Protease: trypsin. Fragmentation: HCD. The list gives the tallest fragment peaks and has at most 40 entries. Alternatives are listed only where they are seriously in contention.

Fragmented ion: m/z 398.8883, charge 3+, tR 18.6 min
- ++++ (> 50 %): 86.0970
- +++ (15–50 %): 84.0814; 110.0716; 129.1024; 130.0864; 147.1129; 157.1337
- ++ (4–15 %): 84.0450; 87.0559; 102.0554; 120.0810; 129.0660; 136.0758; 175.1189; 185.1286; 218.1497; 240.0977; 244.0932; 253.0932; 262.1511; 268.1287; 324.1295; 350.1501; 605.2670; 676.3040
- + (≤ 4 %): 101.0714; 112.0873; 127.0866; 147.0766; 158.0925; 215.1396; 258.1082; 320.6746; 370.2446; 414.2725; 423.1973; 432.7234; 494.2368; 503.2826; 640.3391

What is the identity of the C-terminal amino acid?
Residue: lysine (K).

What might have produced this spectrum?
{"ALEQLHDAVAK": "99%"}

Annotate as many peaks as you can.
Imm-E-H2O 84.0450
Imm-K-NH3 84.0814
Imm-L/I 86.0970
Imm-Q 101.0714
Imm-E 102.0554
Imm-H 110.0716
y1-H2O 129.1024
y1-NH3 130.0864
y1 147.1129
a2 157.1337
b2 185.1286
y2 218.1497
internal EQ-H2O 240.0977
internal HD 253.0932
internal EQ 258.1082
y6++ 320.6746
internal HDA 324.1295
y4-H2O 370.2446
internal HDAV 423.1973
internal QLHD 494.2368
y5 503.2826
y6 640.3391

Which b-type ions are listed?
b2.

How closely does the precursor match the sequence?
The deviation from the calculated m/z of 398.8874 is +2.2 ppm.

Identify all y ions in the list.
y1, y2, y5 and y6.